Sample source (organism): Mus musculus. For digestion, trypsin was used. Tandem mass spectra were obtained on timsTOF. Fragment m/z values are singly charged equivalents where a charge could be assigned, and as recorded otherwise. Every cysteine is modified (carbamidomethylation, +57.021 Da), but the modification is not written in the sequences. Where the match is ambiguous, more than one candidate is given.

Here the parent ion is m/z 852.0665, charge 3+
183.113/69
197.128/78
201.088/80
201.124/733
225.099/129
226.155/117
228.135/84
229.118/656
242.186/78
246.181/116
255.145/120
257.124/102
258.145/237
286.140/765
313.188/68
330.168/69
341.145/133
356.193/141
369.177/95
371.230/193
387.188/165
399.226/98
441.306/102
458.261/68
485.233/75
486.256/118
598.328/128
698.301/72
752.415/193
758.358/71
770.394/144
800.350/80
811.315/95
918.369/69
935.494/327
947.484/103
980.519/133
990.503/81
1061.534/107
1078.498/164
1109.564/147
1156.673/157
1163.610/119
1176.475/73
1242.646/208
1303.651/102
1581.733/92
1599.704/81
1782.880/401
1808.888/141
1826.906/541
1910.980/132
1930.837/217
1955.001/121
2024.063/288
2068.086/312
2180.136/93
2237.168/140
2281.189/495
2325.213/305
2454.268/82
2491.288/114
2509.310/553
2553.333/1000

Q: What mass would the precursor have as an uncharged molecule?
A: Neutral mass: 2553.178 Da; formula: (m/z − 1.00728) × 3.

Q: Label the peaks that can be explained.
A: 201.124 a2; 229.118 b2; 255.145 y2; 258.145 a3; 286.140 b3; 356.193 y3; 371.230 a4; 399.226 b4; 485.233 y4; 598.328 y5; 758.358 y6; 918.369 y7; 1078.498 y18^2+; 1176.475 y9; 1930.837 y16

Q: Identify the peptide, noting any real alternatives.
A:
1) DLGIPKPFGPQVEEECCLETHV (confidence 99%)

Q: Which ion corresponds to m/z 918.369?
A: m/z 918.369 is due to y7, that is, the last 7 residues (CCLETHV), charge 1+.

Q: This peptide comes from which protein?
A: Protein-arginine deiminase type-2 (Padi2, Q08642), residues 605 to 626.